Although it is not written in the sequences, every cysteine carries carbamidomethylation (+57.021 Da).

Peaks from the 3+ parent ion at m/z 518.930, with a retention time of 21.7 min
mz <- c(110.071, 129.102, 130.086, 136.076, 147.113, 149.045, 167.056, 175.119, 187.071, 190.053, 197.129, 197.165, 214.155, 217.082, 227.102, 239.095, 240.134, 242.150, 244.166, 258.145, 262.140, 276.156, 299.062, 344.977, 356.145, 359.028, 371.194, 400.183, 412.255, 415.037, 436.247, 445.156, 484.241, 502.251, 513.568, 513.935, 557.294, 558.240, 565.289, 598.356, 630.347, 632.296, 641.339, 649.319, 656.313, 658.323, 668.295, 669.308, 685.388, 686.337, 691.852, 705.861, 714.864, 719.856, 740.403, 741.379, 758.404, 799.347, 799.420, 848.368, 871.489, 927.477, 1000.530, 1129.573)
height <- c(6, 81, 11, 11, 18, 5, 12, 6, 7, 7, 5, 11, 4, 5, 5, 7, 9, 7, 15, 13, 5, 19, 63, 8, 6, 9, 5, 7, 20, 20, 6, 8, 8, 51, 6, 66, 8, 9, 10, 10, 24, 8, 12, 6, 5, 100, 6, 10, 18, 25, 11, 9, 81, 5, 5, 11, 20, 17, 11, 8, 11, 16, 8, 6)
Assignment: SQHTVDTTSSVPAPK
Confidence: good, 90%
Modifications: none; Theoretical neutral mass: 1553.7686 Da; Matched intensity: 19%; Bond coverage: 6 of 14; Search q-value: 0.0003; Taxon: Mus musculus; Measured neutral mass: 1553.768 Da; Order not shown by the fragments: S1-D6, S10-V11, P12-A13
Marked peaks: immonium H (110.071) | y1-H2O (129.102) | y1-NH3 (130.086) | y1 (147.113) | y2 (244.166) | y4 (412.255) | y6 (598.356) | b13++ (656.313) | b6 (668.295) | y7 (685.388)
Probable second peptide in the scan: KIGEEEIQKPEEK [z=3] - y2 (276.156) | y4 (502.251) | b5 (557.294) | y5 (630.347) | b6 (686.337) | y6 (758.404) | b7 (799.420) | y7 (871.489) | b8 (927.477) | y8 (1000.530) | y9 (1129.573)

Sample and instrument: The material is from Mus musculus. Sample details: strain: Min6; material: pancreatic beta cell line cells; treatment: anti-Flag pull-down; extract: Flag immunoprecipitation eluate. Enzymatic digestion was performed using trypsin. Acquired on Orbitrap Fusion Lumos with HCD.